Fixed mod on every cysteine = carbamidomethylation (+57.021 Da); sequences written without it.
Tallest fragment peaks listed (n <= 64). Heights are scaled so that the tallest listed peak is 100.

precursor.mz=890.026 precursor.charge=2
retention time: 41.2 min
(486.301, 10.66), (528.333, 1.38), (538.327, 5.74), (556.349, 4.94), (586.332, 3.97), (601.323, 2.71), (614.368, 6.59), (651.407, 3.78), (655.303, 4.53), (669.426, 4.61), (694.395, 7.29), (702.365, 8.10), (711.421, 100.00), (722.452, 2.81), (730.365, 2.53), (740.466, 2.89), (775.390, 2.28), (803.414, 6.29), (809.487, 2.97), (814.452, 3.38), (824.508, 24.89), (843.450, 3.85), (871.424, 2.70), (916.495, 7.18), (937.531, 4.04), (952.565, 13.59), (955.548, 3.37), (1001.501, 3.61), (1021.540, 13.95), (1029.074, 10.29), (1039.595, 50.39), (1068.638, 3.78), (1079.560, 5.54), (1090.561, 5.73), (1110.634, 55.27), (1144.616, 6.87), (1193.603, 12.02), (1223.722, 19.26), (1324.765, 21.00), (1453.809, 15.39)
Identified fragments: y6 at 711.421, y10 at 1110.634, y9 at 1039.595, y7 at 824.508, y12 at 1324.765, y11 at 1223.722, y13 at 1453.809, y8 at 952.565, y6-NH3 at 694.395, y5 at 614.368, b5-H2O at 538.327, b6 at 669.426, b9-H2O at 937.531, b6-H2O at 651.407, b10 at 1068.638, b9 at 955.548, b8-H2O at 809.487, b7 at 740.466, b7-H2O at 722.452
Plausible peptides:
- VLLETLASQLPPQTIR (confidence 99%)
Modified residues: none
Formula: C80H139N21O24
Monoisotopic mass: 1778.0302 Da
Intensity explained: 74%
Bond coverage: 9 of 15
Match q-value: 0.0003
Observed mass: 1778.037 Da

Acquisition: Derived from Arabidopsis thaliana. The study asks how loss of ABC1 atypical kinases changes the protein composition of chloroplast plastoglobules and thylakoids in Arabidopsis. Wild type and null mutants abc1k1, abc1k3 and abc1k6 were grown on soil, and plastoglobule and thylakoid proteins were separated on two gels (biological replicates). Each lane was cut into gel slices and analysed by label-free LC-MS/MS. Experimental condition: strain: Col-0; time: 2.5 weeks growth; medium: soil, 16 hour photoperiod. Proteolysis: trypsin. Spectra from Q Exactive.